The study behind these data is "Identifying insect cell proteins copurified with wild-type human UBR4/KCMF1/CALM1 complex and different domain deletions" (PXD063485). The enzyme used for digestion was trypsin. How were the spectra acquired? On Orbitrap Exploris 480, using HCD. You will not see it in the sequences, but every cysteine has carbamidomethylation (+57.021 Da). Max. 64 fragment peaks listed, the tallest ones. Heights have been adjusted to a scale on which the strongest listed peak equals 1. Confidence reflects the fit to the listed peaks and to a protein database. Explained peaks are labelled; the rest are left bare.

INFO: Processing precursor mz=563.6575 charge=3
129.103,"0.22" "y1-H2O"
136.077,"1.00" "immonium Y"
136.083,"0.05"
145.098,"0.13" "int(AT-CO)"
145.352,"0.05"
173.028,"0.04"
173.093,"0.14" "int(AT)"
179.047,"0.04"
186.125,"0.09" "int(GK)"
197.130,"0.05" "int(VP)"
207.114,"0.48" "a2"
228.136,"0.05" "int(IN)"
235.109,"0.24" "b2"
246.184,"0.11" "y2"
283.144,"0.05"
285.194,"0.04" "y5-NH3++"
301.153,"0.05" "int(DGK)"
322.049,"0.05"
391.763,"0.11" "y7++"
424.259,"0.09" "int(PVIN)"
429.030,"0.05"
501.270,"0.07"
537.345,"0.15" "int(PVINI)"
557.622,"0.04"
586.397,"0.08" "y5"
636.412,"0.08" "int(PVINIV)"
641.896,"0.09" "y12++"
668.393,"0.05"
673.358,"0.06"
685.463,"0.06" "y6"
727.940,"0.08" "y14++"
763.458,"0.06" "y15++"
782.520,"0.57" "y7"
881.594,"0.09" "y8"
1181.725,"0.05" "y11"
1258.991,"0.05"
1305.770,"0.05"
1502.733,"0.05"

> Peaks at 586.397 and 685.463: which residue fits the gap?
Delta = 99.066; match: valine (V) (residue mass 99.068).

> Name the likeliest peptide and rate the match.
YATATDGKVPVINIVK (99%)

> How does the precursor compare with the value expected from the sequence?
The error is -0.1 ppm relative to the theoretical m/z of 563.6576.

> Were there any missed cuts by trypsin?
Yes; the enzyme missed 1, after K8.

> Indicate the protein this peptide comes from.
Large ribosomal subunit protein uL15 (LOC113508582, A0A7E5X521), residues 90 to 105.

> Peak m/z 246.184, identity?
Identity of m/z 246.184: y2 - the last 2 residues (VK), charge 1+.